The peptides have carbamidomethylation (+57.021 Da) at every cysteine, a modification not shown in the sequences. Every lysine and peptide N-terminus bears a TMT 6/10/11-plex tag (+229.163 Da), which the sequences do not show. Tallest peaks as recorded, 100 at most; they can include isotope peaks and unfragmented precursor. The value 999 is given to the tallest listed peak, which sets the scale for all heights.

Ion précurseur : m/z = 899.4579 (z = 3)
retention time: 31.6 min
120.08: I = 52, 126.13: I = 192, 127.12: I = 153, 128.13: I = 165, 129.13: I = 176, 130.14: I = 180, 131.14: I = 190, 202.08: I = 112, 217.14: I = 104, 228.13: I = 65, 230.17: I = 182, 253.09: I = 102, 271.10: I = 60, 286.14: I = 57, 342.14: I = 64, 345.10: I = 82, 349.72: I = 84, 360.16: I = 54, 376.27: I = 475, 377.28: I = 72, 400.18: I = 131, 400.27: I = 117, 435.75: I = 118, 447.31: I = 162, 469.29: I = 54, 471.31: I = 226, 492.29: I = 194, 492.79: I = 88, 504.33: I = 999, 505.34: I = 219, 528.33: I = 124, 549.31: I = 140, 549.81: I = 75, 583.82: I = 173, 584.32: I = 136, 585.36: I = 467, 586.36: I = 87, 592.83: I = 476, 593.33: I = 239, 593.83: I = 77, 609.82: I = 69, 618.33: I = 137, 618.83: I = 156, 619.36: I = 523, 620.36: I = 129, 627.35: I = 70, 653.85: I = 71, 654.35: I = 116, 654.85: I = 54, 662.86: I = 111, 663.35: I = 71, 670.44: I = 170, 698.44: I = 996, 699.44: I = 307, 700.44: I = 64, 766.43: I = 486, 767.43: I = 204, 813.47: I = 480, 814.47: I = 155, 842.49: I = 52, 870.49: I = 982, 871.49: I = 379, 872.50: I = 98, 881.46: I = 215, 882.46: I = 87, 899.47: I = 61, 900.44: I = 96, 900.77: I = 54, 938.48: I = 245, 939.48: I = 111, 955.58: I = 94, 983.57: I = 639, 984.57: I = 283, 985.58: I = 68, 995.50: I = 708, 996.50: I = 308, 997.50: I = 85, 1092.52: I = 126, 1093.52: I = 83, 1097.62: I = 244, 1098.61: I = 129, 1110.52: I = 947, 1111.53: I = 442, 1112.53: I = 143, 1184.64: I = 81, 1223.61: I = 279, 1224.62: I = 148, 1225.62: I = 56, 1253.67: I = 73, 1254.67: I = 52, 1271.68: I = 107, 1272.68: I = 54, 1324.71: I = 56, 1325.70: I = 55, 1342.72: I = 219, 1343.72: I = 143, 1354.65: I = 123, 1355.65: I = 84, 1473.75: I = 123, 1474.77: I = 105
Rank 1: GLAGGLN(deam)GLNSSAMIDGGDFDGAK [99%]
Elemental formula: C109[13C]8H188N28[15N]2O40S | Theoretical neutral mass: 2695.3529 Da | Precursor mass error: -0.4 ppm | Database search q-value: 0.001
What each peak is: immonium F at 120.08, tag reporter at 126.13, tag reporter at 127.12, tag reporter at 128.13, tag reporter at 129.13, tag reporter at 130.14, tag reporter at 131.14, internal-NS at 202.08, internal-LN at 228.13, tag ion at 230.17, internal-GLN(deam) at 286.14, internal-DGGD at 345.10, internal-MID at 360.16, y1 at 376.27, y1+i at 377.28, internal-N(deam)GLN at 400.18, b2 at 400.27, y2 at 447.31, b3 at 471.31, y3 at 504.33, y3+i at 505.34, b4 at 528.33, b5 at 585.36, b5+i at 586.36, y4 at 619.36, y4+i at 620.36, a6 at 670.44, b6 at 698.44, b6+i at 699.44, b6+2i at 700.44, y5 at 766.43, y5+i at 767.43, b7 at 813.47, b7+i at 814.47, a8 at 842.49, b8 at 870.49, b8+i at 871.49, b8+2i at 872.50, y6 at 881.46, y6+i at 882.46, y7 at 938.48, y7+i at 939.48, a9 at 955.58, b9 at 983.57, b9+i at 984.57, b9+2i at 985.58, y8 at 995.50, y8+i at 996.50, y8+2i at 997.50, y9-H2O at 1092.52, y9-H2O+i at 1093.52, b10 at 1097.62, b10+i at 1098.61, y9 at 1110.52, y9+i at 1111.53, y9+2i at 1112.53, b11 at 1184.64, y10 at 1223.61, y10+i at 1224.62, y10+2i at 1225.62, b12-H2O at 1253.67, b12-H2O+i at 1254.67, b12 at 1271.68, b12+i at 1272.68, b13-H2O at 1324.71, b13-H2O+i at 1325.70, b13 at 1342.72, b13+i at 1343.72, y11 at 1354.65, y11+i at 1355.65, b14 at 1473.75

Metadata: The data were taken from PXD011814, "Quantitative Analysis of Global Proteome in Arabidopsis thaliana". Derived from Arabidopsis thaliana. Sample details: material: seedling. Proteins were proteolysed with trypsin. The spectra come from Q Exactive, and fragmentation was by HCD.